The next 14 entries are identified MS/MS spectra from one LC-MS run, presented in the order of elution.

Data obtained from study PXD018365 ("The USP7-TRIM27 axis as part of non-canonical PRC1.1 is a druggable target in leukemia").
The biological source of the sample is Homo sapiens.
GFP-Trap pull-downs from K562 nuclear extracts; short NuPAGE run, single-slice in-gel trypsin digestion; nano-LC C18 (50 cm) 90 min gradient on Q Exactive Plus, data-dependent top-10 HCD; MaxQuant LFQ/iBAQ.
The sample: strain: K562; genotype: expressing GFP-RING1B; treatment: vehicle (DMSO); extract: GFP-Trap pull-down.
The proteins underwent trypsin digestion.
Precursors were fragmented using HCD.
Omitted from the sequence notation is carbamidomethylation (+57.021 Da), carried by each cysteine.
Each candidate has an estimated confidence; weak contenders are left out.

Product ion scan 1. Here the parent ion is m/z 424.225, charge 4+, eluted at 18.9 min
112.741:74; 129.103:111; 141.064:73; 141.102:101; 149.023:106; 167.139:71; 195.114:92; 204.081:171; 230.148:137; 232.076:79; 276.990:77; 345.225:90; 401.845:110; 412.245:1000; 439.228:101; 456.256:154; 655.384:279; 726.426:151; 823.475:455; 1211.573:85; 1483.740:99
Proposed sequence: KQAQPSCAPASRPPAK (confidence 90%)
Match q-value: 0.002
Annotation: 129.103 (y(1)-18), 195.114 (int(PP)), 204.081 (int(CA-28)), 232.076 (int(CA)), 412.245 (y(8)(2+)), 439.228 (b(4)-17), 456.256 (b(4)), 655.384 (y(6)), 726.426 (y(7)), 823.475 (y(8))

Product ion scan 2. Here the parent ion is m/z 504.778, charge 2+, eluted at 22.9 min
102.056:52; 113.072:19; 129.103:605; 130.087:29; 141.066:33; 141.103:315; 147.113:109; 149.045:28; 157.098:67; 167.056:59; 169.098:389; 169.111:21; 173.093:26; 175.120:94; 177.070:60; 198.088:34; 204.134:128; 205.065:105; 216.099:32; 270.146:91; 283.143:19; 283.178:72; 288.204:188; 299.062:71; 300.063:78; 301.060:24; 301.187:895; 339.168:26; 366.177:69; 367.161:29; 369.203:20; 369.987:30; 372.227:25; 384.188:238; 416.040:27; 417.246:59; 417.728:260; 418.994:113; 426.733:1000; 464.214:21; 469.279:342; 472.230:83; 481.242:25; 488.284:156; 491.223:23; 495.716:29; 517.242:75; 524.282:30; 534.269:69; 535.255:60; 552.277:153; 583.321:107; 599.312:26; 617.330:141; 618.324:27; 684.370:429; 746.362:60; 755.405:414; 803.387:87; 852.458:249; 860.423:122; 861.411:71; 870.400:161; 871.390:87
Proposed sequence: GVPATNPAPGK (confidence 99%)
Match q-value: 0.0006
Annotation: 129.103 (a(2)), 130.087 (y(1)-17), 141.103 (int(PA-28)), 147.113 (y(1)), 157.098 (b(2)), 169.098 (int(PA)), 173.093 (int(AT)), 198.088 (int(TN-18)), 204.134 (y(2)), 216.099 (int(TN)), 270.146 (int(PAT)), 283.143 (int(NPA)), 283.178 (y(3)-18), 301.187 (y(3)), 369.203 (y(8)-18(2+)), 372.227 (y(4)), 384.188 (int(PATN)), 417.728 (y(9)-18(2+)), 426.733 (y(9)(2+)), 469.279 (y(5)), 481.242 (int(PATNP)), 552.277 (int(PATNPA)), 583.321 (y(6)), 684.370 (y(7)), 755.405 (y(8)), 852.458 (y(9))
Apparently also in the isolation window: M[Oxidation]GGEEAEIR, 2+, precursor 504.23. Ions: 175.120 (y(1)), 205.065 (b(2)), 288.204 (y(2)), 417.246 (y(3)), 488.284 (y(4)), 617.330 (y(5)), 803.387 (y(7))

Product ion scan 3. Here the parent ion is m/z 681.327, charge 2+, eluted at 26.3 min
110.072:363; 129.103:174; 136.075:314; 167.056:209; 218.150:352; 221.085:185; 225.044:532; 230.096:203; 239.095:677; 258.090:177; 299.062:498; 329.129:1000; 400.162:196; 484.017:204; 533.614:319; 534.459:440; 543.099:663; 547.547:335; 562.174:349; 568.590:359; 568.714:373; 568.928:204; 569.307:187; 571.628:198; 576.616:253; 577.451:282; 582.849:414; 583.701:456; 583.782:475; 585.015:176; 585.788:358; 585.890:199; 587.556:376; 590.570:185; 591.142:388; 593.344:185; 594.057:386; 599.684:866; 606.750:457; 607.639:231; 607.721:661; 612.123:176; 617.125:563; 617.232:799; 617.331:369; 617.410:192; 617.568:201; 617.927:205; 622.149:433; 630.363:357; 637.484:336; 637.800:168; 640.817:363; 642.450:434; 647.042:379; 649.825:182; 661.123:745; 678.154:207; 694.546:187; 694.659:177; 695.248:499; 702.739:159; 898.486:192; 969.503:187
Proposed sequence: CPAAM[Oxidation]TVM[Oxidation]HLAK (confidence 85%)
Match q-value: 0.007
Annotation: 110.072 (imm H), 129.103 (y(1)-18), 218.150 (y(2)), 230.096 (a(2)), 258.090 (b(2)), 329.129 (b(3)), 400.162 (b(4)), 898.486 (y(8)-64)

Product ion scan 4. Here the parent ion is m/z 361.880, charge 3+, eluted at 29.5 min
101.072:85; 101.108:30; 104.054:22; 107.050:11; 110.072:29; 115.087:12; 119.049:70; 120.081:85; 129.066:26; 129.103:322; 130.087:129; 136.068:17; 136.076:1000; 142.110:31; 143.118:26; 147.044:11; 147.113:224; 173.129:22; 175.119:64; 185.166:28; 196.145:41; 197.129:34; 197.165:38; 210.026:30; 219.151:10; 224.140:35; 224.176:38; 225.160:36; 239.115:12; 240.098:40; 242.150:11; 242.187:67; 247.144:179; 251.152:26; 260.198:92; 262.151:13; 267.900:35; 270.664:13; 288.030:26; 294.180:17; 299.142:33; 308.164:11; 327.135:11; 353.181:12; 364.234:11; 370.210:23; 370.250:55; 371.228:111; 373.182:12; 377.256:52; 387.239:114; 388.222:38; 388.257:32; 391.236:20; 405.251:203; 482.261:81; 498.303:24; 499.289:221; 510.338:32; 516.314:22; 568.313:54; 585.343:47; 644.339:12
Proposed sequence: KLYYQQLK (confidence 99%)
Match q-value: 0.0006
Annotation: 101.072 (imm Q), 101.108 (a(1)), 129.103 (y(1)-18), 130.087 (y(1)-17), 136.076 (imm Y), 147.113 (y(1)), 224.176 (b(2)-18), 225.160 (b(2)-17), 242.150 (int(QL)), 242.187 (b(2)), 260.198 (y(2)), 299.142 (int(YY-28)), 327.135 (int(YY)), 370.210 (int(QQL)), 371.228 (y(3)-17), 377.256 (a(3)), 387.239 (b(3)-18), 388.222 (b(3)-17), 388.257 (y(3)), 405.251 (b(3)), 498.303 (y(4)-18), 499.289 (y(4)-17), 516.314 (y(4)), 568.313 (b(4))

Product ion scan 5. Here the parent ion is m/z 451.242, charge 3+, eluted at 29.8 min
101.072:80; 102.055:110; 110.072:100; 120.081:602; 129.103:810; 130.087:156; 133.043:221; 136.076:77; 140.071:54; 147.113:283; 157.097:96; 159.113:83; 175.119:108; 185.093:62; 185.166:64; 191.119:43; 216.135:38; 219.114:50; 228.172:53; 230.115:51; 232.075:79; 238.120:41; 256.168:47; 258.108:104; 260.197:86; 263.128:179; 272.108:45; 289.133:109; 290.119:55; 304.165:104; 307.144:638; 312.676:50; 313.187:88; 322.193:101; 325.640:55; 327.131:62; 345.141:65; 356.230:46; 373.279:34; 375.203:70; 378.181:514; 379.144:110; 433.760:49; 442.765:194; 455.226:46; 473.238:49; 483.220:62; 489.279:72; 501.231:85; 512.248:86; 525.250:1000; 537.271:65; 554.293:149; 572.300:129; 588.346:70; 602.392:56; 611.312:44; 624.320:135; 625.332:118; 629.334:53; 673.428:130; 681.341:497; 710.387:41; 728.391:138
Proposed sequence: VKQESVGVFACK (confidence 99%)
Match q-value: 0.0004
Annotation: 101.072 (imm Q), 102.055 (imm E), 120.081 (imm F), 129.103 (y(1)-18), 130.087 (y(1)-17), 133.043 (imm C(cam)), 147.113 (y(1)), 157.097 (int(VG)), 191.119 (int(FA-28)), 219.114 (int(FA)), 228.172 (b(2)), 230.115 (int(QE-28)), 232.075 (int(AC)), 256.168 (int(VGV)), 258.108 (int(QE)), 263.128 (y(4)(2+)), 289.133 (y(2)-18), 290.119 (y(2)-17), 304.165 (int(GVF)), 307.144 (y(2)), 327.131 (int(QES-18)), 345.141 (int(QES)), 356.230 (b(3)), 375.203 (int(GVFA)), 378.181 (y(3)), 379.144 (int(FAC)), 473.238 (int(KQES)), 525.250 (y(4)), 554.293 (b(5)-18), 572.300 (b(5)), 624.320 (y(5)), 681.341 (y(6)), 710.387 (b(7)-18), 728.391 (b(7))

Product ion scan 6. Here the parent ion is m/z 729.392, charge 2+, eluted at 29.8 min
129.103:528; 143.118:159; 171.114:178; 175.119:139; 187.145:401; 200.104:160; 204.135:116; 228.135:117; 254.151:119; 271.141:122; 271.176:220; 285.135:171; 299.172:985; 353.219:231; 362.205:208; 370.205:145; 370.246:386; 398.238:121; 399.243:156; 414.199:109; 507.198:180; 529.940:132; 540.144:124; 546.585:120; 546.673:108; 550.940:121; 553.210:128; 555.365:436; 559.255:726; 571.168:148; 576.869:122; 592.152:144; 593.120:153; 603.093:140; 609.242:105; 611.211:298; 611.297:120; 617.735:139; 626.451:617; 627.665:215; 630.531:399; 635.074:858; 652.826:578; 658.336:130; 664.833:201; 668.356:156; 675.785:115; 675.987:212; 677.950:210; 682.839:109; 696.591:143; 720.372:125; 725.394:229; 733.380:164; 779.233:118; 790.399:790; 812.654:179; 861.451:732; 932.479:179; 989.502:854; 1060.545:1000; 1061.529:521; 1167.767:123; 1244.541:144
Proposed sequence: VAAGVAGAAGGGGSIGASK (confidence 99%)
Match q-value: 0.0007
Annotation: 129.103 (y(1)-18), 143.118 (a(2)), 171.114 (b(2)), 200.104 (int(AAG)), 228.135 (int(AGV)), 271.141 (int(AGAA)), 271.176 (a(4)), 299.172 (b(4)), 362.205 (y(4)), 370.246 (a(5)), 398.238 (b(5)), 720.372 (precursor-18(2+)), 725.394 (b(10)), 733.380 (y(9)), 790.399 (y(10)), 861.451 (y(11)), 932.479 (y(12)), 989.502 (y(13)), 1060.545 (y(14))

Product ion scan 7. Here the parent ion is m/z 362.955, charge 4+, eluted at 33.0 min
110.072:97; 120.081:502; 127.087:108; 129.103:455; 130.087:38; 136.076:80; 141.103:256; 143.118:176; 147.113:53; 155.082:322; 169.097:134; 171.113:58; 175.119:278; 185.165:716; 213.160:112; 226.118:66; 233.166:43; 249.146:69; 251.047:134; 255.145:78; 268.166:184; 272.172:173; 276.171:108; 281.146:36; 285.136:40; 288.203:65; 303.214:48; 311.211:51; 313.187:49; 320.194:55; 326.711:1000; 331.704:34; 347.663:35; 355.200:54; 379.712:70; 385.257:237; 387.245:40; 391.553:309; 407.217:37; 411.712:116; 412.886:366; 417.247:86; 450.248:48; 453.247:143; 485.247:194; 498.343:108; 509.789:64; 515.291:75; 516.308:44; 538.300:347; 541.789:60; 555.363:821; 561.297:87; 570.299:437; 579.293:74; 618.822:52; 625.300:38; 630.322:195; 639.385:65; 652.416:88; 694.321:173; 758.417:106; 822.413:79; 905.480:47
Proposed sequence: LVPGLFKDEM[Oxidation]KR (confidence 99%)
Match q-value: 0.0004
Annotation: 120.081 (imm F), 175.119 (y(1)), 185.165 (a(2)), 213.160 (b(2)), 268.166 (int(PGL)), 281.146 (y(4)-18(2+)), 303.214 (y(2)), 347.663 (y(5)(2+)), 379.712 (y(6)-64(2+)), 411.712 (y(6)(2+)), 412.886 (y(10)(3+)), 450.248 (y(3)), 453.247 (y(7)-64(2+)), 485.247 (y(7)(2+)), 509.789 (y(8)-64(2+)), 515.291 (y(4)-64), 538.300 (y(9)-64(2+)), 541.789 (y(8)(2+)), 561.297 (y(9)-18(2+)), 570.299 (y(9)(2+)), 579.293 (y(4)), 618.822 (y(10)(2+)), 630.322 (y(5)-64), 694.321 (y(5)), 758.417 (y(6)-64), 822.413 (y(6)), 905.480 (y(7)-64)

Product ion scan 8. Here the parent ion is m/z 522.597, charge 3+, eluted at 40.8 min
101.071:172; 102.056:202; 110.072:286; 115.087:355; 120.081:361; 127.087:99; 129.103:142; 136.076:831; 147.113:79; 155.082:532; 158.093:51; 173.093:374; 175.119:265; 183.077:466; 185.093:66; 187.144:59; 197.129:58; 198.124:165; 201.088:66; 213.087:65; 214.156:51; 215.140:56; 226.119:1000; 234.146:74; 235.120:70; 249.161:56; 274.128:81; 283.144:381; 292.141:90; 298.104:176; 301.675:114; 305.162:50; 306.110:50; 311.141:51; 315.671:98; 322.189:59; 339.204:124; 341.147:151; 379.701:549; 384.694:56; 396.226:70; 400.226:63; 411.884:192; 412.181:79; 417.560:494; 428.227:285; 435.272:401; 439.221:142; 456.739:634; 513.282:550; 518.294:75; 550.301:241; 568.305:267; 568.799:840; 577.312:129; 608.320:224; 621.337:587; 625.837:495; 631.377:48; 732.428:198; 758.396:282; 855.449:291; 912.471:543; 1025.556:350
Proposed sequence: EADPQLGPHADLFR (confidence 99%)
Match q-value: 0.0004
Annotation: 101.071 (imm Q), 102.056 (a(1)), 110.072 (imm H), 120.081 (imm F), 127.087 (int(GP-28)), 155.082 (int(GP)), 158.093 (y(1)-17), 173.093 (a(2)), 175.119 (y(1)), 183.077 (b(2)-18), 185.093 (int(DP-28)), 198.124 (int(PQ-28)), 201.088 (b(2)), 213.087 (int(DP)), 226.119 (int(PQ)), 235.120 (int(PH)), 292.141 (int(GPH)), 298.104 (b(3)-18), 305.162 (y(2)-17), 322.189 (y(2)), 339.204 (int(PQL)), 341.147 (int(DPQ)), 379.701 (y(6)(2+)), 396.226 (int(PQLG)), 412.181 (int(ADPQ)), 417.560 (y(11)(3+)), 428.227 (y(7)(2+)), 435.272 (y(3)), 456.739 (y(8)(2+)), 513.282 (y(9)(2+)), 550.301 (y(4)), 568.305 (y(10)-18(2+)), 568.799 (y(10)-17(2+)), 577.312 (y(10)(2+)), 621.337 (y(5)), 625.837 (y(11)(2+)), 758.396 (y(6)), 855.449 (y(7)), 912.471 (y(8)), 1025.556 (y(9))

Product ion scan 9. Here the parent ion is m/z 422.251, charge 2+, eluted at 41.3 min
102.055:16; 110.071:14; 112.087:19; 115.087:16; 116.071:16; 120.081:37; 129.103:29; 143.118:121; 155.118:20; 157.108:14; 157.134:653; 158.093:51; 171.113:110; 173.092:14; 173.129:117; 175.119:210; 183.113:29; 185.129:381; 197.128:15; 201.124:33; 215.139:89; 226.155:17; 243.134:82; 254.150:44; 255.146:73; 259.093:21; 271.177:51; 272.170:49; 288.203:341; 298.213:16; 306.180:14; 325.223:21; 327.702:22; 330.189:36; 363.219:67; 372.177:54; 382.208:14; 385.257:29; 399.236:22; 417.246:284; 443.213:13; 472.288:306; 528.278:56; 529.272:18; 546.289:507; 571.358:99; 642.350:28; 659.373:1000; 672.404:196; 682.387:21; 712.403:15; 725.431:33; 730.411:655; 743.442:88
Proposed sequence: LALEELR (confidence 99%)
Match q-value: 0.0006
Annotation: 102.055 (imm E), 112.087 (imm R-17), 157.108 (y(1)-18), 157.134 (a(2)), 158.093 (y(1)-17), 175.119 (y(1)), 185.129 (b(2)), 215.139 (int(LE-28)), 243.134 (int(LE)), 259.093 (int(EE)), 271.177 (y(2)-17), 288.203 (y(2)), 298.213 (b(3)), 330.189 (y(5)(2+)), 372.177 (int(LEE)), 399.236 (y(3)-18), 417.246 (y(3)), 443.213 (int(ALEE)), 528.278 (y(4)-18), 546.289 (y(4)), 642.350 (y(5)-17), 659.373 (y(5)), 712.403 (y(6)-18), 730.411 (y(6))

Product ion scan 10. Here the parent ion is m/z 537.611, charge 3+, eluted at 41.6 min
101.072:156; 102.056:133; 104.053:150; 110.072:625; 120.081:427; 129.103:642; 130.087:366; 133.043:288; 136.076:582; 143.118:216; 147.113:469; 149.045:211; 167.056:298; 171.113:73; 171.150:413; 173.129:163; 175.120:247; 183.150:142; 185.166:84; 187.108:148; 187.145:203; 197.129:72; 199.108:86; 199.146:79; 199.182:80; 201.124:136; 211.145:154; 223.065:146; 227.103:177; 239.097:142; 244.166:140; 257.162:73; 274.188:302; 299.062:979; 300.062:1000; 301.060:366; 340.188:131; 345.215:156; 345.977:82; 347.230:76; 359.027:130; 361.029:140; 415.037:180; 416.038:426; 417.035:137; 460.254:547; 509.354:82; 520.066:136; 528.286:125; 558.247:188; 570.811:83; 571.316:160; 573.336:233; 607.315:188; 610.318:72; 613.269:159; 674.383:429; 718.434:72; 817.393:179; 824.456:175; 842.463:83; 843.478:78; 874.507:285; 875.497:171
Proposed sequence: NPHFICPATIGEVR (confidence 90%)
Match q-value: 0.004
Annotation: 102.056 (imm E), 110.072 (imm H), 120.081 (imm F), 133.043 (imm C(cam)), 175.120 (y(1)), 257.162 (y(2)-17), 274.188 (y(2)), 460.254 (y(4)), 558.247 (int(HFIC)), 573.336 (y(5)), 674.383 (y(6)), 824.456 (y(8)-18), 842.463 (y(8))

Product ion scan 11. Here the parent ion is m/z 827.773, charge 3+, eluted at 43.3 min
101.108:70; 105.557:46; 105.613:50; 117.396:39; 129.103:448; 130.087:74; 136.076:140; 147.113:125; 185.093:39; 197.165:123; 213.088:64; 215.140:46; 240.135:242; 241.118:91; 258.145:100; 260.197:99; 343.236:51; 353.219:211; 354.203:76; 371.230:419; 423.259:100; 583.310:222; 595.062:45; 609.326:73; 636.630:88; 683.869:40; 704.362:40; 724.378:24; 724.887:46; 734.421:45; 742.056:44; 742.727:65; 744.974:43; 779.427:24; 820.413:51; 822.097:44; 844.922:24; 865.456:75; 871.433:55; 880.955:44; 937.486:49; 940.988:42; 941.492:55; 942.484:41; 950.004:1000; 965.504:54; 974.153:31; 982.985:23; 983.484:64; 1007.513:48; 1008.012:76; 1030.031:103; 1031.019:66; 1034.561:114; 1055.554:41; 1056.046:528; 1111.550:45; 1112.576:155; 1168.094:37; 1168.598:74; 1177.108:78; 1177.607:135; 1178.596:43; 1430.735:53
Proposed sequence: KELPDPSQRPLGEPSAGLGEYLK (confidence 99%)
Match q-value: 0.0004
Annotation: 101.108 (a(1)), 129.103 (y(1)-18), 130.087 (y(1)-17), 136.076 (imm Y), 147.113 (y(1)), 185.093 (int(PS)), 213.088 (int(PD)), 240.135 (b(2)-18), 241.118 (b(2)-17), 258.145 (b(2)), 260.197 (y(2)), 343.236 (a(3)), 353.219 (b(3)-18), 354.203 (b(3)-17), 371.230 (b(3)), 423.259 (y(3)), 583.310 (b(5)), 609.326 (y(5)), 704.362 (y(20)(3+)), 724.378 (b(13)(2+)), 742.056 (y(21)(3+)), 779.427 (y(7)), 822.097 (precursor-17(3+)), 871.433 (b(17)-18(2+)), 937.486 (y(9)), 940.988 (y(18)-18(2+)), 941.492 (y(18)-17(2+)), 950.004 (y(18)(2+)), 965.504 (b(19)(2+)), 1007.513 (y(19)(2+)), 1008.012 (y(19)(2+) isotope), 1030.031 (b(20)(2+)), 1034.561 (y(10)), 1056.046 (y(20)(2+)), 1111.550 (b(21)(2+)), 1112.576 (y(21)(2+)), 1168.094 (b(22)(2+)), 1168.598 (y(22)-17(2+)), 1177.108 (y(22)(2+)), 1177.607 (y(22)(2+) isotope), 1430.735 (y(14))

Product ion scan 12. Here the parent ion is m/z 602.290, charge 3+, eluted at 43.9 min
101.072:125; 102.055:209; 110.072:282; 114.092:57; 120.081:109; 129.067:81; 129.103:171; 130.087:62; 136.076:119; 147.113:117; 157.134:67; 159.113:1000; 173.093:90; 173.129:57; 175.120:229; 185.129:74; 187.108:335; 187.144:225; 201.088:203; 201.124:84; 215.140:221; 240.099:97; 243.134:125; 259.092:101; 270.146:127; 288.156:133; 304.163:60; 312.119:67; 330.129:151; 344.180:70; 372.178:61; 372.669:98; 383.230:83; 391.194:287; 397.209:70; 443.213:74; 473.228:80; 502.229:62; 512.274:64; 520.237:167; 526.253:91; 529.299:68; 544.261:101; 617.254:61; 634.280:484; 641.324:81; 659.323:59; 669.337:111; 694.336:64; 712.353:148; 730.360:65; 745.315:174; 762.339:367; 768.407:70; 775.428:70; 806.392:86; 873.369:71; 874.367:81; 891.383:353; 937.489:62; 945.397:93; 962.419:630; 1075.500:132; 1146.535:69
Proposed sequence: SVTLEEAIAEQNESER (confidence 99%)
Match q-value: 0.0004
Annotation: 101.072 (imm Q), 102.055 (imm E), 157.134 (int(AI-28)), 159.113 (a(2)), 173.093 (int(EA-28)), 173.129 (int(VT-28)), 175.120 (y(1)), 185.129 (int(AI)), 187.108 (b(2)), 187.144 (int(TL-28)), 201.088 (int(EA)), 201.124 (int(VT)), 215.140 (int(TL)), 243.134 (int(LE)), 259.092 (int(EE)), 270.146 (b(3)-18), 288.156 (b(3)), 304.163 (y(2)), 312.119 (int(EEA-18)), 330.129 (int(EEA)), 344.180 (int(TLE)), 372.178 (int(LEE)), 372.669 (y(6)-18(2+)), 383.230 (b(4)-18), 391.194 (y(3)), 443.213 (int(LEEA)), 473.228 (int(TLEE)), 502.229 (y(4)-18), 512.274 (b(5)-18), 520.237 (y(4)), 617.254 (y(5)-17), 634.280 (y(5)), 659.323 (b(6)), 712.353 (b(7)-18), 730.360 (b(7)), 745.315 (y(6)-17), 762.339 (y(6)), 873.369 (y(7)-18), 891.383 (y(7)), 945.397 (y(8)-17), 962.419 (y(8)), 1075.500 (y(9)), 1146.535 (y(10))

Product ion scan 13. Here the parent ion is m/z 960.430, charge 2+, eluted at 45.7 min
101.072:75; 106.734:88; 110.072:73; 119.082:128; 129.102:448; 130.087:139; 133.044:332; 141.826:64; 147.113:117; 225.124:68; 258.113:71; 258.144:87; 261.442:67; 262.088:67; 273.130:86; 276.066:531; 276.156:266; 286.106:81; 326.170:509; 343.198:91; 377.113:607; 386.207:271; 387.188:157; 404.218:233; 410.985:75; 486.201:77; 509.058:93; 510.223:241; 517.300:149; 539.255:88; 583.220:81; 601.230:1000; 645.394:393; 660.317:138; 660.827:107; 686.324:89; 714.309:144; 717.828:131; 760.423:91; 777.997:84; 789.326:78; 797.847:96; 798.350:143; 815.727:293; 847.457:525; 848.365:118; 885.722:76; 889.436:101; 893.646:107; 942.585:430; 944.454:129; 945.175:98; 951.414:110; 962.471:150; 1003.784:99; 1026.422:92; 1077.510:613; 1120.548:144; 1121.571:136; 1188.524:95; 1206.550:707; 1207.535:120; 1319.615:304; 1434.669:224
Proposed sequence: [Gln->pyro-Glu]-QLTCDLEDDSDKLQEK (confidence 99%)
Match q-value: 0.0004
Annotation: 101.072 (imm Q), 129.102 (y(1)-18), 130.087 (y(1)-17), 133.044 (imm C(cam)), 147.113 (y(1)), 225.124 (b(2)), 258.144 (y(2)-18), 262.088 (int(TC)), 276.066 (int(CD)), 276.156 (y(2)), 326.170 (b(3)), 377.113 (int(TCD)), 386.207 (y(3)-18), 387.188 (y(3)-17), 404.218 (y(3)), 486.201 (b(4)), 517.300 (y(4)), 539.255 (y(9)(2+)), 583.220 (b(5)-18), 601.230 (b(5)), 645.394 (y(5)), 660.317 (y(11)(2+)), 714.309 (b(6)), 717.828 (y(12)(2+)), 760.423 (y(6)), 789.326 (y(13)-17(2+)), 797.847 (y(13)(2+)), 798.350 (y(13)(2+) isotope), 847.457 (y(7)), 848.365 (y(14)(2+)), 944.454 (y(8)-18), 951.414 (precursor-18(2+)), 962.471 (y(8)), 1077.510 (y(9)), 1188.524 (y(10)-18), 1206.550 (y(10)), 1319.615 (y(11)), 1434.669 (y(12))

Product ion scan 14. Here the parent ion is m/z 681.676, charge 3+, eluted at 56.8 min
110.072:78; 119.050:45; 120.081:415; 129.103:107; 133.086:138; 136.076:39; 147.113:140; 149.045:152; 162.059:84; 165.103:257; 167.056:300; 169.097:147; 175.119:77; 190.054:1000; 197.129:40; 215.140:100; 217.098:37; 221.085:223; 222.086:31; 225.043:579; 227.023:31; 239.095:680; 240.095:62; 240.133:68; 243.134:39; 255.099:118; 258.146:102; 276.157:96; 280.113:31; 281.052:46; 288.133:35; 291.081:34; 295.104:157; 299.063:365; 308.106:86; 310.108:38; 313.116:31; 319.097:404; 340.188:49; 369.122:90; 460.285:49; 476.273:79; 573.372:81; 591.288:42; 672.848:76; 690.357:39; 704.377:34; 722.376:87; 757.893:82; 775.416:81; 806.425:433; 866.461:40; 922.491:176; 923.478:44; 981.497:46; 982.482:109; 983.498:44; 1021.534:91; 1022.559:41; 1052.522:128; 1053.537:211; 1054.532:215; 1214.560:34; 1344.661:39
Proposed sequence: [Acetyl]-M[Oxidation]ELPAVGEHVFAVESIEK (confidence 99%)
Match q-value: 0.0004
Annotation: 110.072 (imm H), 120.081 (imm F), 129.103 (y(1)-18), 147.113 (y(1)), 162.059 (a(1)), 190.054 (b(1)), 255.099 (b(2)-64), 258.146 (y(2)-18), 276.157 (y(2)), 319.097 (b(2)), 340.188 (int(ELP)), 476.273 (y(4)), 591.288 (int(PAVGEH)), 672.848 (y(12)(2+)), 704.377 (y(6)), 722.376 (y(13)(2+)), 757.893 (y(14)(2+)), 775.416 (y(7)), 806.425 (y(15)(2+)), 922.491 (y(8)), 1344.661 (y(12))